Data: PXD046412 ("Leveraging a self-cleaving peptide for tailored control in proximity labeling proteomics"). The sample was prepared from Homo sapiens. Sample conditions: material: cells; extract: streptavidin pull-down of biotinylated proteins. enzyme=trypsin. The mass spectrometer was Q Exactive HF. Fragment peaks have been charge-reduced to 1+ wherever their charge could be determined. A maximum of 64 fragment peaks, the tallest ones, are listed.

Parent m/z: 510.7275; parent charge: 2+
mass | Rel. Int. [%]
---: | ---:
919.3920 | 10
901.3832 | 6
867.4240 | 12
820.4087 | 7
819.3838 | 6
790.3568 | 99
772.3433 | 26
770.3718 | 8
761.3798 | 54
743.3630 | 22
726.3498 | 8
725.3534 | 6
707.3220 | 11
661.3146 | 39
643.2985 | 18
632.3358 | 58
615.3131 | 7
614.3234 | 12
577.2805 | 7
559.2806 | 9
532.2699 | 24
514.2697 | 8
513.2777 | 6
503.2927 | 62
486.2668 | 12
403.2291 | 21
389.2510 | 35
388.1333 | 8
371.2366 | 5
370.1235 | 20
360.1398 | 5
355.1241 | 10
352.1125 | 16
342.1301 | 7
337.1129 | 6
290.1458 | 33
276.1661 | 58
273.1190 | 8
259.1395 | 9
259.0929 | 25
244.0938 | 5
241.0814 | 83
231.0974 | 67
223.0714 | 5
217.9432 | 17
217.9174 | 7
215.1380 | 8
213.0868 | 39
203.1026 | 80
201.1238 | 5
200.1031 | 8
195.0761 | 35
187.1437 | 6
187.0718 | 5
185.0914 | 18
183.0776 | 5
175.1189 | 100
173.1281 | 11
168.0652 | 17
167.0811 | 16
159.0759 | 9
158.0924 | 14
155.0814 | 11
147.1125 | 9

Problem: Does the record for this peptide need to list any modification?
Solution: Negative.

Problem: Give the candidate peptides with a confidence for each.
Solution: TEEEEIDR
Probability correct: 99%

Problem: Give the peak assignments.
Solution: 158.0924 [y1-17], 175.1189 [y1], 203.1026 [a2], 213.0868 [b2-18], 231.0974 [b2], 241.0814 [int EE-18], 259.0929 [int EE], 273.1190 [y2-17], 290.1458 [y2], 342.1301 [b3-18], 360.1398 [b3], 370.1235 [int EEE-18], 388.1333 [int EEE], 403.2291 [y3], 532.2699 [y4], 643.2985 [y5-18], 661.3146 [y5], 772.3433 [y6-18], 790.3568 [y6], 901.3832 [y7-18], 919.3920 [y7]

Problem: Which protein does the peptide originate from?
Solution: Splicing factor 3B subunit 2 (SF3B2, Q13435), residues 698 to 705.

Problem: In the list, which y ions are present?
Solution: y1, y2, y3, y4, y5, y6 and y7.